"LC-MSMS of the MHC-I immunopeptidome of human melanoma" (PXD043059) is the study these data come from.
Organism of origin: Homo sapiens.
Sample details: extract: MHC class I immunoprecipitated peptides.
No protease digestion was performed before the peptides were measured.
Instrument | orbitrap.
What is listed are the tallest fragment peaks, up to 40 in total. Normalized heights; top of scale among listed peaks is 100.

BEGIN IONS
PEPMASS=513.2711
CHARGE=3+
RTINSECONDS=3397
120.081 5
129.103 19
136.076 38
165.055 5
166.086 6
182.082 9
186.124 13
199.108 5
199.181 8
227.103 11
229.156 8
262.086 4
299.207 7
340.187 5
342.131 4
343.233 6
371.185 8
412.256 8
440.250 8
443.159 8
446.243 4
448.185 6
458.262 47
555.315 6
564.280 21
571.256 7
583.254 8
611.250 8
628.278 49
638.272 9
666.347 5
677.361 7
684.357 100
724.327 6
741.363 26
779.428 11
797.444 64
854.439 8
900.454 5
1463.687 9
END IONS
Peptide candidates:
1. KTIDPELLGKM(+15.99)NY (0.99)
Mods: oxidation on M11
Elemental formula: C68H112N16O22S
Monoisotopic mass: 1536.7858 Da
Precursor error: +3.7 ppm
Backbone bonds with an ion: 9 of 12
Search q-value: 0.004
Protein match: N-acetylglucosamine-6-sulfatase (GNS, P15586)
Protein positions: 493-505
Observed mass: 1536.791 Da
Stretches of unproven order: K1-I3, M11-N12
Peak annotations: 136.076 is imm. Y, 182.082 is y1, 186.124 is internal-GK, 199.108 is internal-PE-28, 227.103 is internal-PE, 262.086 is internal-M(+15.99)N, 299.207 is internal-LGK, 340.187 is internal-PEL, 342.131 is internal-DPE, 343.233 is b3, 371.185 is y6^2, 440.250 is b4-18, 443.159 is y3, 446.243 is internal-LGKM(+15.99), 458.262 is b4, 555.315 is b5, 564.280 is y5-64, 571.256 is y4, 611.250 is y5-17, 628.278 is y5, 666.347 is b6-18, 677.361 is y6-64, 684.357 is b6, 741.363 is y6, 779.428 is b7-18, 797.444 is b7, 854.439 is y7